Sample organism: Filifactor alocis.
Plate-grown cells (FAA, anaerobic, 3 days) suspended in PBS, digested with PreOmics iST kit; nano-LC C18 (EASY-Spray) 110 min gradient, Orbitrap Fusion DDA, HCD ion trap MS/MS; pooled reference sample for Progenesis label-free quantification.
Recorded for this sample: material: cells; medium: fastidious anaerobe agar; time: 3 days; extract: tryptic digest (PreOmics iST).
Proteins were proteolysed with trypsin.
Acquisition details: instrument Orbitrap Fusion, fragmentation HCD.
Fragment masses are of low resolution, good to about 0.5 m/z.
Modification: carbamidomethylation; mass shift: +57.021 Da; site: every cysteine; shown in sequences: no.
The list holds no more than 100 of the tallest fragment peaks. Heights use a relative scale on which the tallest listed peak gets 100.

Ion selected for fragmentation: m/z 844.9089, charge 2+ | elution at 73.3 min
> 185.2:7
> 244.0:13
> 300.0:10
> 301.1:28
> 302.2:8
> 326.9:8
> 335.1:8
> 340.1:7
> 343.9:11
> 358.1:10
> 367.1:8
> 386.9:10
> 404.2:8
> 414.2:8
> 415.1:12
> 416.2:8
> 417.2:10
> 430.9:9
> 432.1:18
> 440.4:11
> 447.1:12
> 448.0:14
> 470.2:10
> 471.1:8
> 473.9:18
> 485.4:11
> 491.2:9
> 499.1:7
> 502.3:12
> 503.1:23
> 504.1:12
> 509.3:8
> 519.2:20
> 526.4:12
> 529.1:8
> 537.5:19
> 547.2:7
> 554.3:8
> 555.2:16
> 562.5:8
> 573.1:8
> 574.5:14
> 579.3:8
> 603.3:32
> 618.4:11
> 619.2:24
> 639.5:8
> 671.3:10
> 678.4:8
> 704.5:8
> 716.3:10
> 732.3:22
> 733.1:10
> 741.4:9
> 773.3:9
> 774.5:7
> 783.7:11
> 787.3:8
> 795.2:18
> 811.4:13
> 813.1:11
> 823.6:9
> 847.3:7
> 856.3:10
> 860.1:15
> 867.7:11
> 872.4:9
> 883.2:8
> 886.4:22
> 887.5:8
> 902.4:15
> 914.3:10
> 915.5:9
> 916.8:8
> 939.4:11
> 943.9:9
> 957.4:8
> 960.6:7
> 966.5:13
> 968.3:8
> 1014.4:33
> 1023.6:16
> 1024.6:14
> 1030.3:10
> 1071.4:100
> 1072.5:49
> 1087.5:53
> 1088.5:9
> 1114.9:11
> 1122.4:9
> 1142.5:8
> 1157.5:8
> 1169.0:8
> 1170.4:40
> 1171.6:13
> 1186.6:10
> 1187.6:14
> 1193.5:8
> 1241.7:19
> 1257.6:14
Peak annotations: 244.0 y2+, 358.1 y3+, 619.2 y6+, 732.3 y7+, 902.4 y9+, 1087.5 y12+, 1186.6 y13+, 1257.6 y14+, 301.1 b3+, 432.1 b4+, 503.1 b5+, 716.3 b8+, 787.3 b9+, 957.4 b11+, 340.1 y3-H2O+, 414.2 b4-H2O+, 415.1 b4-NH3+, 939.4 b11-H2O+, 404.2 a4+, 1088.5 y12+ 13C
Top hit: DANMAVGGAGILGGM(+15.99)NPK (highly likely)
Formula: C69H117N21O24S2
Calculated mass: 1687.8022 Da
Intensity explained: 23%
Bonds covered: 10 of 17
Protein: Glutaconyl-CoA decarboxylase subunit alpha (gcdA, D6GTN3)
Species: Filifactor alocis
Order taken from the database: D1-N3, G10-I11, G13-M15, P17-K18